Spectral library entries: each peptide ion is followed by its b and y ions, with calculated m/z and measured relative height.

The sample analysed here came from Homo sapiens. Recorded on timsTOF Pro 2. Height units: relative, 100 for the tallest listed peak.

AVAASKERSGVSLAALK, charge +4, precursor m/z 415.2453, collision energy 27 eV
[242.150, 67%] b3
[331.234, 84%] y3
[402.271, 100%] y4
[501.309, 28%] y10²⁺
[515.355, 78%] y5
[528.793, 74%] b11²⁺
[565.830, 79%] y11²⁺
[572.309, 75%] b12²⁺
[602.387, 56%] y6
[629.878, 88%] y12²⁺
[673.394, 84%] y13²⁺
[701.456, 53%] y7
[708.912, 44%] y14²⁺
[744.431, 78%] y15²⁺
[758.477, 61%] y8
[900.490, 64%] b9
[1056.580, 46%] b11
[1130.653, 47%] y11
[1327.733, 30%] b14

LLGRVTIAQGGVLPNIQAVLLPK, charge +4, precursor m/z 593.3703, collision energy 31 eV
[284.197, 47%] b3
[357.250, 60%] y3
[377.253, 55%] b7²⁺
[412.771, 42%] b8²⁺
[440.298, 54%] b4
[441.295, 37%] y8²⁺
[470.334, 58%] y4
[476.801, 40%] b9²⁺
[533.822, 42%] b11²⁺
[539.366, 47%] b5
[546.842, 55%] y10²⁺
[569.402, 42%] y5
[583.356, 45%] b12²⁺
[639.898, 47%] b13²⁺
[640.414, 49%] b6
[640.439, 100%] y6
[753.498, 100%] b7
[768.498, 69%] y7
[824.535, 96%] b8
[881.582, 50%] y8
[952.594, 25%] b9
[995.625, 19%] y9
[1007.612, 52%] b20²⁺
[1009.615, 18%] b10
[1066.637, 24%] b11
[1092.678, 31%] y10
[1165.705, 23%] b12
[1205.762, 26%] y11
[1278.789, 22%] b13

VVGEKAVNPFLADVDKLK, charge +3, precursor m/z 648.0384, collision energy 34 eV
[359.211, 45%] y6²⁺
[385.208, 44%] b4
[388.292, 20%] y3
[394.729, 5%] y7²⁺
[399.229, 41%] b8²⁺
[447.756, 49%] b9²⁺
[451.271, 17%] y8²⁺
[503.319, 33%] y4
[521.290, 44%] b10²⁺
[573.332, 100%] y10²⁺
[577.832, 51%] b11²⁺
[584.340, 21%] b6
[602.387, 39%] y5
[613.351, 55%] b12²⁺
[683.409, 27%] b7
[717.414, 45%] y6
[779.454, 41%] y14²⁺
[788.451, 41%] y7
[797.452, 77%] b8
[872.486, 20%] y16²⁺
[894.504, 19%] b9
[901.535, 91%] y8
[1041.573, 30%] b10
[1048.604, 12%] y9
[1145.656, 27%] y10
[1259.699, 13%] y11
[1554.816, 3%] b15

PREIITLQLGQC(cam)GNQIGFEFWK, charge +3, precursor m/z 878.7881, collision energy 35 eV
[333.192, 41%] y2
[476.285, 67%] b8²⁺
[480.261, 33%] y3
[496.288, 33%] b4
[532.827, 62%] b9²⁺
[561.338, 40%] b10²⁺
[609.303, 32%] y4
[609.372, 34%] b5
[625.367, 46%] b11²⁺
[693.319, 5%] y11²⁺
[705.382, 61%] b12²⁺
[710.420, 12%] b6
[733.893, 40%] b13²⁺
[756.372, 26%] y5
[757.348, 100%] y12²⁺
[785.859, 45%] y13²⁺
[790.914, 49%] b14²⁺
[813.393, 57%] y6
[823.504, 43%] b7
[842.401, 52%] y14²⁺
[854.944, 36%] b15²⁺
[906.430, 55%] y15²⁺
[911.486, 80%] b16²⁺
[926.477, 67%] y7
[939.996, 56%] b17²⁺
[951.562, 46%] b8
[962.972, 29%] y16²⁺
[1013.496, 42%] y17²⁺
[1013.531, 59%] b18²⁺
[1054.536, 33%] y8
[1064.646, 68%] b9
[1070.038, 41%] y18²⁺
[1078.052, 67%] b19²⁺
[1121.668, 5%] b10
[1126.580, 33%] y19²⁺
[1168.579, 26%] y9
[1225.600, 28%] y10
[1244.626, 18%] b21²⁺
[1249.726, 49%] b11
[1385.631, 25%] y11
[1513.689, 36%] y12
[1570.711, 16%] y13

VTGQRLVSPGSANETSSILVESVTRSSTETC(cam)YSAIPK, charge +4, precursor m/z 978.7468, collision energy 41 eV
[244.166, 59%] y2
[542.305, 31%] b5
[577.320, 98%] b12²⁺
[585.279, 53%] y10²⁺
[634.341, 72%] b13²⁺
[655.389, 71%] b6
[678.382, 46%] y6
[749.386, 99%] b15²⁺
[754.457, 55%] b7
[800.885, 100%] y14²⁺
[836.418, 18%] b17²⁺
[838.413, 42%] y7
[841.489, 91%] b8
[850.420, 99%] y15²⁺
[893.936, 72%] y16²⁺
[938.542, 73%] b9
[949.503, 51%] b19²⁺
[958.457, 82%] y17²⁺
[995.563, 37%] b10
[1007.991, 80%] y18²⁺
[1063.558, 76%] b21²⁺
[1064.533, 84%] y19²⁺
[1068.503, 20%] y9
[1121.075, 47%] y20²⁺
[1153.632, 50%] b12
[1164.591, 58%] y21²⁺
[1208.107, 55%] y22²⁺
[1258.631, 51%] y23²⁺
[1323.152, 75%] y24²⁺
[1343.615, 32%] y12
[1372.215, 6%] b27²⁺
[1487.719, 70%] y28²⁺

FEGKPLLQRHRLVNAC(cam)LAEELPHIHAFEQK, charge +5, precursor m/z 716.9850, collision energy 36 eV
[275.171, 58%] y2
[334.140, 78%] b3
[404.214, 47%] y3
[535.311, 14%] b9²⁺
[551.282, 66%] y4
[553.791, 88%] y9²⁺
[610.333, 44%] y10²⁺
[622.320, 52%] y5
[739.375, 25%] y12²⁺
[759.378, 80%] y6
[774.894, 64%] y13²⁺
[785.456, 6%] b7
[787.968, 31%] b13²⁺
[872.462, 31%] y7
[911.451, 39%] y15²⁺
[960.523, 31%] b16²⁺
[1009.521, 39%] y8
[1017.065, 100%] b17²⁺
[1052.583, 23%] b18²⁺
[1106.574, 41%] y9
[1117.105, 56%] b19²⁺
[1181.626, 93%] b20²⁺
[1238.168, 6%] b21²⁺
[1256.648, 18%] y21²⁺
[1348.701, 27%] y11

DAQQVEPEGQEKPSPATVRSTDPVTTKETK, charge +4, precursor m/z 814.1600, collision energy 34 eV
[315.130, 100%] b3
[443.188, 73%] b4
[542.257, 67%] b5
[671.299, 80%] b6
[865.968, 57%] y16²⁺
[903.515, 57%] y8
[946.455, 38%] b18²⁺
[958.010, 81%] y18²⁺
[1024.506, 74%] b19²⁺